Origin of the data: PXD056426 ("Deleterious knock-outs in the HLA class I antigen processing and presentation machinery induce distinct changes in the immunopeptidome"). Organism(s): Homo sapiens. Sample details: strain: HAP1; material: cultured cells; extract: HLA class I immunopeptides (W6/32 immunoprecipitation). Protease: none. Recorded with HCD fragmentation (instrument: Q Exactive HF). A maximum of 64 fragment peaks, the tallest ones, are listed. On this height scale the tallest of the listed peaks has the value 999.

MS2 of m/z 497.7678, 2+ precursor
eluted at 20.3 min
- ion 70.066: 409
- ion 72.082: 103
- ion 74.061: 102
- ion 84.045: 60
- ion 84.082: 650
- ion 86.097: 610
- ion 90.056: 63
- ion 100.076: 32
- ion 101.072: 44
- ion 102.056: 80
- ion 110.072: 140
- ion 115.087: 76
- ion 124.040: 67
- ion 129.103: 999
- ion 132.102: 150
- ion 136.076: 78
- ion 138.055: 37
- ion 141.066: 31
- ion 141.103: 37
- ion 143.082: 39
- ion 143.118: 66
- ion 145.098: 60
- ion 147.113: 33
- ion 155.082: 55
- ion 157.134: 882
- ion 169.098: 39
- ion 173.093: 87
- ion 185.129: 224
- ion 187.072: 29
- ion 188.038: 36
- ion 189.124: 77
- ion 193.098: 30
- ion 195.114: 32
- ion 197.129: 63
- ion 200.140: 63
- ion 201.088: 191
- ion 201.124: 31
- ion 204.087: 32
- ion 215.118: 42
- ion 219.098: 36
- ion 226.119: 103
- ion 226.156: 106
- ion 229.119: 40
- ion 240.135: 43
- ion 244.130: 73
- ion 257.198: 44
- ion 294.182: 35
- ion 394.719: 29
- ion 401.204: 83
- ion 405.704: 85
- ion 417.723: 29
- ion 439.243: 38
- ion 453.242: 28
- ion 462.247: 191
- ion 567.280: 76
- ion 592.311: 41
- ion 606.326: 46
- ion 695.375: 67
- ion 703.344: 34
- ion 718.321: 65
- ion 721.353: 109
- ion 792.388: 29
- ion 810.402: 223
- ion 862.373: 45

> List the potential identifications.
1. ALDKKGYEA (prob. 0.99)

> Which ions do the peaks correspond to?
- E-H2O immonium, 84.045
- K-NH3 immonium, 84.082
- L/I immonium, 86.097
- y_1, 90.056
- E immonium, 102.056
- Y immonium, 136.076
- a_2, 157.134
- b_2, 185.129
- y_2-H2O, 201.088
- y_2, 219.098
- y_7++, 405.704
- b_8++, 453.242
- y_8++, 462.247
- y_5, 567.280
- y_6, 695.375
- y_7-H2O, 792.388
- y_7, 810.402

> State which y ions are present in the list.
y1, y2, y5, y6, y7 and y8.